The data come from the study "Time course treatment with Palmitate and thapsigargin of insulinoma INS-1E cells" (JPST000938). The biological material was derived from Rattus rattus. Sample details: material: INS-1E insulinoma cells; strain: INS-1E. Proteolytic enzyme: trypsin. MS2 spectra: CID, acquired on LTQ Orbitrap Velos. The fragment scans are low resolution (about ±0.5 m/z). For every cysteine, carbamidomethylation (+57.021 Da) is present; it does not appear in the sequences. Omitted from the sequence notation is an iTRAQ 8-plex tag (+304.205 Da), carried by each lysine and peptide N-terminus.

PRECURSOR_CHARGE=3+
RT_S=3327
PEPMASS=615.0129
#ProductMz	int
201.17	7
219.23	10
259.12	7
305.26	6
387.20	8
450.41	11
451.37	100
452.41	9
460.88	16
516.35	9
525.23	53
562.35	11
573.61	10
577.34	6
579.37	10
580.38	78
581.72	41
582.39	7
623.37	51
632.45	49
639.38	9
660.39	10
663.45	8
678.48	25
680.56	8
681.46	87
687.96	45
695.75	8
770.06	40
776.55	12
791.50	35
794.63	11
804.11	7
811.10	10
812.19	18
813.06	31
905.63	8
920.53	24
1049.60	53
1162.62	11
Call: SGGATIEELTEK
Certainty: very strong, 99%
Alternatives: -
Modifications: only the fixed ones; Bonds covered: 8 of 11; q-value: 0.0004
Peaks accounted for:
* 451.37 = y1 +K
* 580.38 = y2 +E
* 681.46 = y3 +T
* 794.63 = y4 +L
* 577.34 = b4
* 678.48 = b5 +T
* 791.50 = b6 +I
* 920.53 = b7 +E
* 460.88 = b7^2
* 1049.60 = b8 +E
* 525.23 = b8^2
* 1162.62 = b9 +L
* 581.72 = b9^2
* 632.45 = b10^2 +T
* 562.35 = y2-18
* 663.45 = y3-18
* 776.55 = y4-18
* 905.63 = y5-18
* 387.20 = b6-18^2
* 516.35 = b8-18^2
* 623.37 = b10-18^2
* 687.96 = b11-18^2
* 660.39 = b5-18 or y9-18^2
* 452.41 = y1 M+1